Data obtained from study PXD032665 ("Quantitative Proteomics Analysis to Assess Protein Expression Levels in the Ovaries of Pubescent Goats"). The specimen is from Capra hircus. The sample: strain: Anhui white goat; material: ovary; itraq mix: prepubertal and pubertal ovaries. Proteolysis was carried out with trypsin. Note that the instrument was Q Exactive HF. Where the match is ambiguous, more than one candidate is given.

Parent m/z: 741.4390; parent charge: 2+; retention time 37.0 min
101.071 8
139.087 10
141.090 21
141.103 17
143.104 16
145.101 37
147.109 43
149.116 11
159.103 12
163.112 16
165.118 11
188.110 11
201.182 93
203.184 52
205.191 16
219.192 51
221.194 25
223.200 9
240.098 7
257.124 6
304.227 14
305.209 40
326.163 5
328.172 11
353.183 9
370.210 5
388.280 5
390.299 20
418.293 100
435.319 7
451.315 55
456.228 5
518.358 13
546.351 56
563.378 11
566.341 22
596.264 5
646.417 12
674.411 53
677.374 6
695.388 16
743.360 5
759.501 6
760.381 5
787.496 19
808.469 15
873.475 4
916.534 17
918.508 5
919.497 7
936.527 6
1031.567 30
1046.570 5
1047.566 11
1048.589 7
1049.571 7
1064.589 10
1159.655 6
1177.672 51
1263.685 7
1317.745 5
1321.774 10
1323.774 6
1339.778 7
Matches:
#1 [+304.2054]-LQQLEDK[+304.2054]	0.99
Chemical formula: C51[13C]14H112N16[15N]2O20 | Calculated mass: 1480.8711 Da | Precursor mass error: -5.1 ppm | Explained intensity: 46% | Backbone bonds with an ion: 6 of 6 | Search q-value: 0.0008 | Neutral mass: 1480.863 Da
Assigned peaks: 101.071 [immonium Q] | 257.124 [QQ internal] | 305.209 [tag ion] | 370.210 [QQL internal] | 390.299 [a1] | 418.293 [b1] | 451.315 [y1] | 518.358 [a2] | 546.351 [b2] | 566.341 [y2] | 646.417 [a3] | 674.411 [b3] | 677.374 [y3-H2O] | 695.388 [y3] | 759.501 [a4] | 787.496 [b4] | 808.469 [y4] | 916.534 [b5] | 918.508 [y5-H2O] | 919.497 [y5-NH3] | 936.527 [y5] | 1031.567 [b6] | 1046.570 [y6-H2O] | 1047.566 [y6-NH3] | 1064.589 [y6]